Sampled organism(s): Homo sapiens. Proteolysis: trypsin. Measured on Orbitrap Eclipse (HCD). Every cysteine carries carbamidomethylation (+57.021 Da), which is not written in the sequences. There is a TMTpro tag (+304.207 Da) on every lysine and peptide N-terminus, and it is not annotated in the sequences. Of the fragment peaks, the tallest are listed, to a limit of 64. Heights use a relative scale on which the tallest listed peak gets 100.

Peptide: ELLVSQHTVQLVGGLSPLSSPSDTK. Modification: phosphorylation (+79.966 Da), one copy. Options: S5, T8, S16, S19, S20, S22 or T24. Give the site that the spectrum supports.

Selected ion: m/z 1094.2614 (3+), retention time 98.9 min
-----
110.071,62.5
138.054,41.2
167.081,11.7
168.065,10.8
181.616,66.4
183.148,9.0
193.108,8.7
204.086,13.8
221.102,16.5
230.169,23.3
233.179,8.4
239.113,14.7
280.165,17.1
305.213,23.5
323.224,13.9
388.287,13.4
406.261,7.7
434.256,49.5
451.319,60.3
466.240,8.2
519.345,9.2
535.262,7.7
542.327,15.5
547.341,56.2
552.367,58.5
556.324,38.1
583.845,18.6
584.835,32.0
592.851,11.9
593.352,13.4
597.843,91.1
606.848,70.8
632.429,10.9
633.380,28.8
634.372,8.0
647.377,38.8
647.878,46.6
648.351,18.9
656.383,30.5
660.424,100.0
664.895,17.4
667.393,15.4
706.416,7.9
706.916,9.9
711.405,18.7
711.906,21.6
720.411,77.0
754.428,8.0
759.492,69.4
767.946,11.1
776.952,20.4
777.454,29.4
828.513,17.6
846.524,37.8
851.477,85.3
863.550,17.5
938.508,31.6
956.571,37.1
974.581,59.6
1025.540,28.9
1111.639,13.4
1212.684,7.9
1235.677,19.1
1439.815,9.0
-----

S16 is the site: ELLVSQHTVQLVGGLS(+79.97)PLSSPSDTK. The ion evidence from y7 at 1025.540 and y9 at 1235.677 matches a modified S16 and not a modification on S19. The observation of y6 at 938.508, y7 at 1025.540 and y9 at 1235.677 is consistent with S16 and inconsistent with S20. The modification must be on S16, not on S22, to fit y5 at 851.477, y6 at 938.508 and y7 at 1025.540.

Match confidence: very strong, 99%
Explained peaks: 110.071 (Imm-H), 221.102 (int HT-H2O), 239.113 (int HT), 305.213 (tag ion), 406.261 (a1), 434.256 (b1), 451.319 (y1), 466.240 (int QHTV), 519.345 (a2), 547.341 (b2), 552.367 (y2), 556.324 (b7²⁺), 597.843 (b8-H2O²⁺), 606.848 (b8²⁺), 632.429 (a3), 647.377 (b9-H2O²⁺), 647.878 (b9-H2O²⁺+i), 656.383 (b9²⁺), 660.424 (b3), 667.393 (y3), 711.405 (b10-H2O²⁺), 711.906 (b10-H2O²⁺+i), 720.411 (b10²⁺), 754.428 (y4), 759.492 (b4), 767.946 (b11-H2O²⁺), 776.952 (b11²⁺), 777.454 (b11²⁺+i), 828.513 (b5-H2O), 846.524 (b5), 851.477 (y5), 938.508 (y6), 956.571 (b6-H2O), 974.581 (b6), 1025.540 (y7), 1111.639 (b7), 1212.684 (b8), 1235.677 (y9), 1439.815 (b10)